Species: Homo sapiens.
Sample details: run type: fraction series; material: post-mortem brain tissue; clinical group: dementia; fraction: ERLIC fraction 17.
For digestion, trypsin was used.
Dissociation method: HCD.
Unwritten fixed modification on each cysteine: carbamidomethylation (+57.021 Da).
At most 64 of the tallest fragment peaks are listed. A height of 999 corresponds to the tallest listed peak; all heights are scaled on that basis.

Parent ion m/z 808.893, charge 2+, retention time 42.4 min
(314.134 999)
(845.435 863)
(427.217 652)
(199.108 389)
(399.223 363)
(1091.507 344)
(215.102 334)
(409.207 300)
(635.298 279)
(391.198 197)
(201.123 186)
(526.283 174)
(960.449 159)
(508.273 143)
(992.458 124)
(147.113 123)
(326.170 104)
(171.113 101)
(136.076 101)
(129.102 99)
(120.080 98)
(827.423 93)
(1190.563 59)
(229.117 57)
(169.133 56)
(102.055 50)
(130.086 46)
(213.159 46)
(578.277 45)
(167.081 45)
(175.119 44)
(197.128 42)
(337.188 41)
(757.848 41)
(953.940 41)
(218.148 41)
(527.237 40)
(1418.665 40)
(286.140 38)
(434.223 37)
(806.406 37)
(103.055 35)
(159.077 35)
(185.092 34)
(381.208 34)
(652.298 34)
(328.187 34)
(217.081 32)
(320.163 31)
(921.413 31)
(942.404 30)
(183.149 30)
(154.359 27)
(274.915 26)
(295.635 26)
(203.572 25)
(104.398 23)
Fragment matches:
| m/z | ion |
|---|---|
| 147.113 | y_1 |
| 218.148 | y_2 |
| 434.223 | y_4 |
| 578.277 | y_6 |
| 635.298 | y_7 |
| 845.435 | y_9 |
| 960.449 | y_10 |
| 1091.507 | y_11 |
| 1190.563 | y_12 |
| 1418.665 | y_14 |
| 199.108 | b_2 |
| 314.134 | b_3 |
| 427.217 | b_4 |
| 526.283 | b_5 |
| 129.102 | y_1-H2O |
| 130.086 | y_1-NH3 |
| 201.123 | y_2-NH3 |
| 827.423 | y_9-H2O |
| 409.207 | b_4-H2O |
| 508.273 | b_5-H2O |
| 171.113 | a_2 |
| 286.140 | a_3 |
| 399.223 | a_4 |
| 213.159 | int. IV |
| 215.102 | int. VD |
| 217.081 | int. DT |
| 229.117 | int. DI |
| 326.170 | int. DPL |
| 328.187 | int. VDI |
Interpretation: [+42.0106]-GVDIVMDPLGGSDTAK
Conf.: 0.99
Elemental formula: C68H113N17O26S; Theoretical neutral mass: 1615.7763 Da; Bonds covered: 11 of 15; Source protein: Synaptic vesicle membrane protein VAT-1 homolog (VAT1, Q99536); Location: 256-271; Measured neutral mass: 1615.771 Da; Order not fixed by the main ion series: G1-V2, P8-L9, G11-S12, D13-T14